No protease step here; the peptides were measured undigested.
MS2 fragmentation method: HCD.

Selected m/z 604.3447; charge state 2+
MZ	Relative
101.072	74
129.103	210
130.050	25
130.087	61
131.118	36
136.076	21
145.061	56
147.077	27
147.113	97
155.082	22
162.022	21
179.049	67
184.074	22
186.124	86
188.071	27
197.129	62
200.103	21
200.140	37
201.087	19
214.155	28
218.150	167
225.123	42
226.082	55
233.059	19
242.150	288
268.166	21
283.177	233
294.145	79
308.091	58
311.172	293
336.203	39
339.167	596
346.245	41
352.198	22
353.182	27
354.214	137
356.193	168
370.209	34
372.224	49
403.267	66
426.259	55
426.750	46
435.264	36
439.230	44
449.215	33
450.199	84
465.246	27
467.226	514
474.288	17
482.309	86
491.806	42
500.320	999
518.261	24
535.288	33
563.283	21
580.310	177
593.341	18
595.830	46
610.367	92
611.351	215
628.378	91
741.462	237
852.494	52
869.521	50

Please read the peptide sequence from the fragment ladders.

Neutral precursor mass: 1206.675 Da, from m/z 604.3447 at charge 2+.

In the y series, reading runs from the C-terminus and begins at water plus a proton (19.018):
y1 147.113: +128.095 = K
y2 218.150: +71.037 = A
y3 346.245: +128.095 = K
y4 403.267: +57.022 = G
y5 500.320: +97.053 = P
y6 628.378: +128.058 = Q
y7 741.462: +113.084 = L/I
y8 869.521: +128.059 = Q
Gap between the last y ion and the whole peptide (MH+): 338.16 = residues left unassigned

b series read N-terminus first; origin at a proton (1.007):
b? 226.082: +225.075 = residues left unassigned
b? 339.167: +113.085 = L/I
b? 467.226: +128.059 = Q
b? 580.310: +113.084 = L/I

These singly charged ions give only part of the sequence: <gap 225.075>LQLQPGKAK. L stands for leucine or isoleucine, which have the same mass.

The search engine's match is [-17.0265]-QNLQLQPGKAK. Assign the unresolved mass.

Gap 225.075 -> [-17.0265]-QN (225.075)
Its calculated mass is 1206.672 Da, and the precursor gives 1206.675.

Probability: 99%
What each peak is: 500.320 y5; 339.167 b3; 467.226 b4; 311.172 a3; 242.150 y5-NH3(2+); 741.462 y7; 283.177 int(PGK); 611.351 y6-NH3; 129.103 y1-H2O; 580.310 b5; 356.193 int(NLQ); 218.150 y2; 354.214 int(PGKA); 147.113 y1; 628.378 y6; 186.124 int(GK); 450.199 b4-NH3; 101.072 imm(Q); 403.267 y4; 130.087 y1-NH3; 226.082 b2; 852.494 y8-NH3; 869.521 y8; 426.750 y8-NH3(2+); 595.830 prec-NH3(2+); 439.230 a4; 491.806 y9(2+); 346.245 y3; 200.140 y2-H2O; 435.264 y8(2+); 370.209 int(QLQ); 449.215 b4-H2O; 155.082 int(PG); 563.283 b5-NH3